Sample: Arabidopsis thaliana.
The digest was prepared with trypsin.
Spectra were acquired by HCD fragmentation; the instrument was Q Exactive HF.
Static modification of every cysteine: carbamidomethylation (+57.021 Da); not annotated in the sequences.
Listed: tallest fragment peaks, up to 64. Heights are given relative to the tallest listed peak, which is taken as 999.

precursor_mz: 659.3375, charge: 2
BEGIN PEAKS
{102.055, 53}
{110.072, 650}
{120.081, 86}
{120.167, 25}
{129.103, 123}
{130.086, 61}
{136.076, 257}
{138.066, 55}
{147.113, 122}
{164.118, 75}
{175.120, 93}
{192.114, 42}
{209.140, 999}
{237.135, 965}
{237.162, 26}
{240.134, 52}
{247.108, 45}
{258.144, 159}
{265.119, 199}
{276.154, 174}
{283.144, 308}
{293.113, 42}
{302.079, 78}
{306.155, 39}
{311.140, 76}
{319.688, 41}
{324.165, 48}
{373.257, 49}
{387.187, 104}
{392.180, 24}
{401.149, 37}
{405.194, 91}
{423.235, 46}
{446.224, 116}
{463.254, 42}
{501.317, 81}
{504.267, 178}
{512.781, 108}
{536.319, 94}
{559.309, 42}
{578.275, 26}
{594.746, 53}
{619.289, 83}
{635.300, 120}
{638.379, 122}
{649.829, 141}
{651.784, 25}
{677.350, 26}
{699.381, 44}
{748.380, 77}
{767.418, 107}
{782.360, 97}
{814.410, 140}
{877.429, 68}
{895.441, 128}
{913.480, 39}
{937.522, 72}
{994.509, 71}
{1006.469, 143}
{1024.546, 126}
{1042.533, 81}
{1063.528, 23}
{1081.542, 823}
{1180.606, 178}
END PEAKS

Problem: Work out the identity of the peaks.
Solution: y(1) = 147.113, y(2) = 276.154, y(3) = 405.194, y(4) = 504.267, y(5) = 619.289, y(6) = 782.360, y(7) = 895.441, y(8) = 994.509, y(9) = 1081.542, y(10) = 1180.606, b(2) = 237.135, b(3) = 324.165, b(4) = 423.235, b(5) = 536.319, b(6) = 699.381, b(7) = 814.410, b(8) = 913.480, y(1)-H2O = 129.103, y(1)-NH3 = 130.086, y(2)-H2O = 258.144, y(3)-H2O = 387.187, y(7)-H2O = 877.429, y(9)-H2O = 1063.528, b(3)-H2O = 306.155, a(2) = 209.140, internal LYD = 392.180, internal SVLY = 463.254, imm E = 102.055, imm H = 110.072, imm Y = 136.076

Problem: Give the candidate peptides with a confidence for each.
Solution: HVSVLYDVEEK (secure)

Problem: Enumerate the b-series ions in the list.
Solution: b2, b3, b4, b5, b6, b7 and b8.

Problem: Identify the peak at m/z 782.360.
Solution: m/z 782.360 is identified as y(6), representing the last 6 residues (YDVEEK), charge 1+.

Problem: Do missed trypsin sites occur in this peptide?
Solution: None.